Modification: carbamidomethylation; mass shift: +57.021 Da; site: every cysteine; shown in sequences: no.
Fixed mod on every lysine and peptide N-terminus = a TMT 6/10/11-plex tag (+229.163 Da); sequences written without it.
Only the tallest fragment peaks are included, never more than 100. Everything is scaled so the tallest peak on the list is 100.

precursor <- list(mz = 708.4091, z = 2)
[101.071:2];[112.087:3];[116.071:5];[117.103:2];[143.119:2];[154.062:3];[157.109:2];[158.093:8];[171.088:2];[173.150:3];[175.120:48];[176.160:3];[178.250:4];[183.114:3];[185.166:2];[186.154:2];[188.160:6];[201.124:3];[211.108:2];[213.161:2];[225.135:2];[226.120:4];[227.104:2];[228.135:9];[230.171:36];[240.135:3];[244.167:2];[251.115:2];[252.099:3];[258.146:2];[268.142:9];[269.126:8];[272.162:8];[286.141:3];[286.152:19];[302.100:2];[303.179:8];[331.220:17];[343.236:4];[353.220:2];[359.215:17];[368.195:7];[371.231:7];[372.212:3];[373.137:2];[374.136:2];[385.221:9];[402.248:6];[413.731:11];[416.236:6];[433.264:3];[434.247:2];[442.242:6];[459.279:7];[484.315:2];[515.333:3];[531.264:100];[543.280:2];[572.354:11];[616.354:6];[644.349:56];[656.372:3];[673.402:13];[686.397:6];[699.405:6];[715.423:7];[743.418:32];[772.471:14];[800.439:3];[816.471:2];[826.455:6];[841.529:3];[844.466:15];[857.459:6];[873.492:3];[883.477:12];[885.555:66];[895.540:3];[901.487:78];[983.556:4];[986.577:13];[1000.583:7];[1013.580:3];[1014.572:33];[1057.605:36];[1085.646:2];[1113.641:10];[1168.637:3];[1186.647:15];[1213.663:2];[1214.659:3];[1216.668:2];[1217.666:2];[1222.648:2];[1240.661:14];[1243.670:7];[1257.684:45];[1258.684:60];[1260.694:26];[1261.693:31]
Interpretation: EGDIVTGIVQR, 99%
Calculated mass: 1414.7983 Da
Precursor mass error: +3.8 ppm
Explained intensity: 68%
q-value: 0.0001
Species: Desulfitobacterium hafniense
Precursor neutral mass: 1414.804 Da
Order taken from the database: none
Labelled peaks: b3 = 531.26; b7 = 901.49; y8 = 885.56; b4 = 644.35; y1 = 175.12; y10 = 1057.61; tag ion = 230.17; b8 = 1014.57; b5 = 743.42; y2-NH3 = 286.15; b1 = 359.22; a1 = 331.22; b6 = 844.47; y7 = 772.47; y6 = 673.40; a8 = 986.58; b7-H2O = 883.48; y5 = 572.35; b9 = 1113.64; internal-VQ = 228.14; y3-NH3 = 385.22; y2 = 303.18; internal-TGI = 272.16; y1-NH3 = 158.09; y9 = 1000.58; a5 = 715.42; internal-IVTG = 371.23; b6-H2O = 826.46; a4 = 616.35; y3 = 402.25; b2 = 416.24; parent-H2O(2+) = 699.41; y9-NH3 = 983.56; internal-GDI = 286.14; internal-VTG-H2O = 240.14; y6-NH3 = 656.37; R-NH3 immonium = 112.09; internal-VT-H2O = 183.11; internal-VT = 201.12; y4 = 515.33; a7 = 873.49; internal-IV = 213.16; internal-VTG = 258.15; a9 = 1085.65; internal-IV-CO = 185.17; Q immonium = 101.07; a6 = 816.47; y1-H2O = 157.11

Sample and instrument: Taxon: Desulfitobacterium hafniense DCB-2. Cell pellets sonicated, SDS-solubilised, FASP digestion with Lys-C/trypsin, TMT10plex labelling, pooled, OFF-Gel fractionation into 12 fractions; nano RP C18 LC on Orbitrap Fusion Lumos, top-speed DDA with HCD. Sample details: strain: DCB-2; material: cells; extract: OFF-Gel peptide fraction; fraction: 01. The digest was prepared with trypsin. The spectra come from Orbitrap Fusion Lumos, and fragmentation was by HCD.